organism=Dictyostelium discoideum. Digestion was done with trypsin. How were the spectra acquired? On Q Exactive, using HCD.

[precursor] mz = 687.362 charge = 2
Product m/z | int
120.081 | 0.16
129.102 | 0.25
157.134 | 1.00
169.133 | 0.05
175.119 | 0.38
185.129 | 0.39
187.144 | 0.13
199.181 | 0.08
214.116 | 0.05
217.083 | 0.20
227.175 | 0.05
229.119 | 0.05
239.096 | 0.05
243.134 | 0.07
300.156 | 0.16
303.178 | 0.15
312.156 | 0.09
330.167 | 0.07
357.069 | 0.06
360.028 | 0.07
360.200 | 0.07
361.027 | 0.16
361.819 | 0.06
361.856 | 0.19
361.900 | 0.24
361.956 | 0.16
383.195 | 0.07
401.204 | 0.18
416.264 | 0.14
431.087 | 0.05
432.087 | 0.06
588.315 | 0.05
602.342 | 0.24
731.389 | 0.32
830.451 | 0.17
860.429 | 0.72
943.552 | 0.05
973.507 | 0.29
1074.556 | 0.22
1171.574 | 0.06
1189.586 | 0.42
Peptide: ALDTLEEWLQR, almost certain
Mods: none | Chemical formula: C61H96N16O20 | Calculated mass: 1372.6987 Da | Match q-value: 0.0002 | Protein's organism: Dictyostelium discoideum | Measured neutral mass: 1372.709 Da
Peaks accounted for: {"157.134": "a_2", "175.119": "y_1", "185.129": "b_2", "217.083": "internal DT", "229.119": "internal LD", "243.134": "internal LE", "300.156": "b_3", "303.178": "y_2", "312.156": "internal LDT-H2O", "330.167": "internal LDT", "383.195": "b_4-H2O", "401.204": "b_4", "416.264": "y_3", "602.342": "y_4", "731.389": "y_5", "860.429": "y_6", "973.507": "y_7", "1074.556": "y_8", "1171.574": "y_9-H2O", "1189.586": "y_9"}